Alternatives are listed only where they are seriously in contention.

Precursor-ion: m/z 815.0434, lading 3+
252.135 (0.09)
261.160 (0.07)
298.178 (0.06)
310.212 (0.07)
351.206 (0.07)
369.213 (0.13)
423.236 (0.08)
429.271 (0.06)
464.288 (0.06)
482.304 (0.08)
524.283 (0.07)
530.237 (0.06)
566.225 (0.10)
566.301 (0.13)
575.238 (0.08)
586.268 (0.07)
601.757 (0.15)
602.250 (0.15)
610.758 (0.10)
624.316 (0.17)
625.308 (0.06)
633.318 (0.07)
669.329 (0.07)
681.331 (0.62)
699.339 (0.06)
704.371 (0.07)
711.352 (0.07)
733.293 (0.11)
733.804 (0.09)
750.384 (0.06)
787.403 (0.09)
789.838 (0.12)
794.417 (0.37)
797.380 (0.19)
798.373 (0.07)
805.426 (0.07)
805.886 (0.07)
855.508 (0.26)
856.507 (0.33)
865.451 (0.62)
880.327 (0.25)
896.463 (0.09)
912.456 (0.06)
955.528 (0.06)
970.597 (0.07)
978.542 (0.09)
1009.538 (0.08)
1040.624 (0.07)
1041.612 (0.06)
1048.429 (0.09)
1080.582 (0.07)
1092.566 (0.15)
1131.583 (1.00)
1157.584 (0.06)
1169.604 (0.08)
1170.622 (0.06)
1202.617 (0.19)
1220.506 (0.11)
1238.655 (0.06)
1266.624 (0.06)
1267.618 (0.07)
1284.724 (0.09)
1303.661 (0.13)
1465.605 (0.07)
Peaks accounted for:
y7: 681.33
y9: 865.45
y8: 794.42
b7: 880.33
y6: 624.32
y11: 1092.57
b11-H2O++: 601.76
b14++: 789.84
b11: 1220.51
b13++: 733.29
b11++: 610.76
b10-H2O++: 566.23
y10: 978.54
b9: 1048.43
b10++: 575.24
internal PATAMN: 586.27
b13: 1465.61
Best candidate: MGHEDYFPATAMNIALGGGFTSR - good
Modified residues: none
Precursor mass error: -0.5 ppm
Intensity explained: 39%
Bonds covered: 10 of 22
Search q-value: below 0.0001
Protein match: Peptidase, M16 (Pitrilysin) family (MXAN_3713, Q1D624)
Location: 298-320
Organism: Myxococcus xanthus
Residues the ladder does not order: M1-F7, P8-A9, G18-R23
Probably mixed in: LTLTAPFNDLAAVER (2+, m/z 815.94): b4 429.27, y10 1131.58, y11 1202.62, y12 1303.66

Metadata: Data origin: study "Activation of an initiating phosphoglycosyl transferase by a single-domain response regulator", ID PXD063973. This sample is of Myxococcus xanthus DK 1622 origin. Sample conditions: strain: DK1622 background; material: cells. Enzymatic digestion was performed using trypsin. These are HCD spectra acquired on Orbitrap Exploris 480.